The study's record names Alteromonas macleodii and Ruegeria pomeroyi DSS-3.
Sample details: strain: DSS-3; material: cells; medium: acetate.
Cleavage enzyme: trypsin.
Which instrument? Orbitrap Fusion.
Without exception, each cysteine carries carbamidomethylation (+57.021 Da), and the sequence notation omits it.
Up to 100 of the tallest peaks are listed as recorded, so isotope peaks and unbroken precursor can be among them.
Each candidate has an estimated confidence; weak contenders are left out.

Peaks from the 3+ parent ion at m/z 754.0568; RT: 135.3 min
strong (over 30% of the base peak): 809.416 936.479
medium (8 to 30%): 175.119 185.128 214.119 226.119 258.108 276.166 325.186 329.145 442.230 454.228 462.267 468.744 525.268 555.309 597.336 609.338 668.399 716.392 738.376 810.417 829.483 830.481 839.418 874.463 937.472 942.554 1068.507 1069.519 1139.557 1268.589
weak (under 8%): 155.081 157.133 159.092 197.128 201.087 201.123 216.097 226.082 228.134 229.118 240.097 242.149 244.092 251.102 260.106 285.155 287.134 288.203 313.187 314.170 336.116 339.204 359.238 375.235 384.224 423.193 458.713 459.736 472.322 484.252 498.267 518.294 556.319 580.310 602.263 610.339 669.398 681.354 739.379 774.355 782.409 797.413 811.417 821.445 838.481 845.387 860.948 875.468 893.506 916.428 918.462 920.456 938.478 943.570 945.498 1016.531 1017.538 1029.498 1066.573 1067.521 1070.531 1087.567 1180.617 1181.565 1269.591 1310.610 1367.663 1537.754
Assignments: 175.119 y1 +R; 288.203 y2 +L; 375.235 y3 +S; 462.267 y4 +S; 609.338 y5 +F; 738.376 y6 +E; 809.416 y7 +A; 1068.507 y9 +MQ; 1139.557 y10 +A; 1268.589 y11 +E; 1367.663 y12 +V; 185.128 b2 +LA; 314.170 b3 +E; 442.230 b4 +Q; 555.309 b5 +I; 668.399 b6 +L; 893.506 b8 +PQ; 920.456 y8-NH3; 157.133 a2; 325.186 int PQV; 329.145 int AEQ; 339.204 int LPQ; 454.228 int PQVE; 525.268 int PQVEA; 610.339 y5 isotope; 669.398 b6 isotope; 739.379 y6 isotope; 810.417 y7 isotope; 811.417 y7 2nd isotope; 1069.519 y9 isotope; 1070.531 y9 2nd isotope; 1269.591 y11 isotope
Proposed peptides:
#1 LAEQILPQVEAMQAEFSSLR, probability 0.99
Modifications: none
Precursor mass error: -3.7 ppm
Share of listed intensity explained: 38%
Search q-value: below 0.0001
Protein's organism: Ruegeria pomeroyi
Measured neutral mass: 2259.149 Da
Order taken from the database: L1-A2, P7-Q8, M12-Q13